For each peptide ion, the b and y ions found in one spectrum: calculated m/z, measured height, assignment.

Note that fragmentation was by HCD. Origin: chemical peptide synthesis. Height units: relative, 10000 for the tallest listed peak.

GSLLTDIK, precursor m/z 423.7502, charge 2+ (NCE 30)
(145.061, 1733) = b2
(147.113, 3372) = y1
(258.145, 1354) = b3
(260.197, 7173) = y2
(295.181, 63) = y5++
(351.723, 303) = y6++
(371.229, 277) = b4
(375.224, 1450) = y3
(476.271, 6982) = y4
(589.356, 10000) = y5
(702.440, 3267) = y6

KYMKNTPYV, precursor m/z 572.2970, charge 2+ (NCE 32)
(118.086, 2889) = y1
(281.150, 3994) = y2
(292.166, 2385) = b2
(378.202, 10000) = y3
(423.206, 4639) = b3
(479.250, 1565) = y4
(513.758, 3076) = b8++
(721.388, 5455) = y6
(766.392, 6371) = b6
(852.428, 9202) = y7
(1015.492, 6449) = y8
(1026.508, 1879) = b8

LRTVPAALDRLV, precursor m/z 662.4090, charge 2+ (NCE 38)
(118.086, 794) = y1
(231.170, 1187) = y2
(270.192, 2173) = b2
(355.221, 546) = b7++
(371.240, 1137) = b3
(387.271, 6699) = y3
(427.758, 1233) = y8++
(470.309, 1959) = b4
(547.327, 4263) = b10++
(603.870, 867) = b11++
(605.867, 629) = y11++
(638.398, 1244) = b6
(686.420, 1071) = y6
(709.436, 3472) = b7
(757.457, 632) = y7
(822.520, 1082) = b8
(854.509, 10000) = y8
(937.547, 5352) = b9
(953.578, 2206) = y9
(1054.625, 4209) = y10

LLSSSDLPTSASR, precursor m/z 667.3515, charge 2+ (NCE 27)
(175.119, 253) = y1
(227.175, 5000) = b2
(262.151, 412) = y2
(314.207, 1077) = b3
(488.271, 390) = b5
(554.267, 925) = y11++
(603.298, 1211) = b6
(610.810, 668) = y12++
(618.321, 10000) = y6
(716.383, 1099) = b7
(731.405, 2075) = y7
(846.432, 2266) = y8
(933.464, 2759) = y9
(1020.496, 2778) = y10
(1107.528, 9951) = y11

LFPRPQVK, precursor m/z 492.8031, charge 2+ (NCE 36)
(147.113, 826) = y1
(246.181, 291) = y2
(261.160, 494) = b2
(362.727, 1914) = y6++
(436.261, 732) = y7++
(471.293, 1009) = y4
(514.314, 172) = b4
(611.366, 33) = b5
(627.394, 270) = y5
(724.446, 10000) = y6
(739.425, 532) = b6
(838.493, 139) = b7
(871.515, 875) = y7

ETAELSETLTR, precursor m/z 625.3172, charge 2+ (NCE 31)
(175.119, 589) = y1
(231.098, 719) = b2
(276.167, 678) = y2
(302.135, 723) = b3
(353.690, 44) = y6++
(389.251, 559) = y3
(410.232, 101) = y7++
(431.177, 574) = b4
(490.298, 1764) = y4
(544.261, 146) = b5
(619.341, 2170) = y5
(706.373, 10000) = y6
(819.457, 6221) = y7
(948.500, 2847) = y8
(1019.537, 3484) = y9
(1120.584, 155) = y10

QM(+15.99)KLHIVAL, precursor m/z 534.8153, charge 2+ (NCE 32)
(132.102, 5688) = y1
(203.139, 10000) = y2
(276.101, 1207) = b2
(302.207, 1407) = y3
(327.673, 1206) = b5++
(384.215, 2426) = b6++
(433.749, 1351) = b7++
(469.268, 1508) = b8++
(517.280, 638) = b4
(552.350, 486) = y5
(654.339, 1959) = b5
(767.423, 1130) = b6
(793.529, 1282) = y7
(866.492, 604) = b7

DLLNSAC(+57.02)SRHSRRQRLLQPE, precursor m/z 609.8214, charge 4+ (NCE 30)
(148.060, 4788) = y1
(229.118, 2771) = b2
(245.113, 1512) = y2
(456.245, 378) = b4
(608.324, 639) = y14+++
(621.288, 520) = b11++
(632.003, 637) = y15+++
(661.013, 1791) = y16+++
(699.028, 6440) = y17+++
(731.391, 4148) = b18+++
(736.722, 10000) = y18+++

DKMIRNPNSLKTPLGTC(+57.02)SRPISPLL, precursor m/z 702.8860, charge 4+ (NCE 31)
(132.102, 4429) = y1
(244.129, 493) = b2
(245.186, 371) = y2
(342.239, 1047) = y3
(429.271, 346) = y4
(528.766, 546) = b9++
(585.308, 744) = b10++
(649.356, 2358) = b11++
(684.382, 862) = y19+++
(699.880, 4609) = b12++
(724.046, 448) = b19+++
(794.091, 898) = b21+++
(804.948, 577) = b14++
(823.102, 10000) = b22+++
(833.459, 641) = b15++
(855.451, 795) = b7
(855.453, 795) = b23+++
(855.805, 620) = y23+++
(893.147, 3535) = b24+++
(1042.571, 517) = y9
(1169.609, 520) = b10

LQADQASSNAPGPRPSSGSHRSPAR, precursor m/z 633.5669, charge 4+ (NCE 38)
(172.108, 668) = y3++
(175.119, 2240) = y1
(242.150, 5771) = b2
(313.187, 713) = b3
(428.214, 780) = b4
(430.241, 686) = y4
(515.938, 1609) = y15+++
(539.617, 846) = y16+++
(569.789, 944) = y11++
(577.631, 823) = y17+++
(606.642, 1461) = y18+++
(635.653, 7021) = y19+++
(659.332, 6333) = y20+++
(697.345, 981) = b14++
(702.018, 7573) = y21+++
(714.342, 671) = b7
(740.360, 4543) = y22+++
(764.039, 10000) = y23+++
(773.403, 1434) = y15++
(801.374, 2284) = b8
(909.459, 975) = y18++
(952.975, 1427) = y19++
(988.494, 1071) = y20++